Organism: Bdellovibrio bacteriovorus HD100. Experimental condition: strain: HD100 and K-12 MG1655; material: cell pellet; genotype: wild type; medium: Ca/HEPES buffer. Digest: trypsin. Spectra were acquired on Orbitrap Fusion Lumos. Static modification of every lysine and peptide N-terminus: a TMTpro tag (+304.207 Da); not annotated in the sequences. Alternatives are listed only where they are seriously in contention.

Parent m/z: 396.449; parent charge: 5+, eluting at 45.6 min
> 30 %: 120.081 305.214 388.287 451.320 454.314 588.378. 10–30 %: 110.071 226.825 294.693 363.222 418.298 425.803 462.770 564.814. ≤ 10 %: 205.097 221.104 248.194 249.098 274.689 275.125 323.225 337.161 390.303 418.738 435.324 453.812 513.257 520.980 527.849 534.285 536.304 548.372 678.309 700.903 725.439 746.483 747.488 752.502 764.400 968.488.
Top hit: LKGFAQHHK
Estimated confidence: 99%
Calculated mass: 1977.2094 Da
Intensity explained: 82%
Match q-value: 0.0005
From protein: Uncharacterized protein (Bd2187, Q6ML35)
Residues: 46-54
Species: Bdellovibrio bacteriovorus
Marked peaks: [(451.320, "y1"), (588.378, "y2"), (294.693, "y2++"), (725.439, "y3"), (363.222, "y3++"), (462.770, "y5++"), (536.304, "y6++"), (564.814, "y7++"), (520.980, "y8+++"), (418.298, "b1"), (425.803, "b2++"), (454.314, "b3++"), (527.849, "b4++"), (418.738, "y4-NH3++"), (390.303, "a1"), (205.097, "internal-GF"), (275.125, "internal-HH"), (337.161, "internal-AQH"), (110.071, "H immonium"), (120.081, "F immonium"), (305.214, "whole tag")]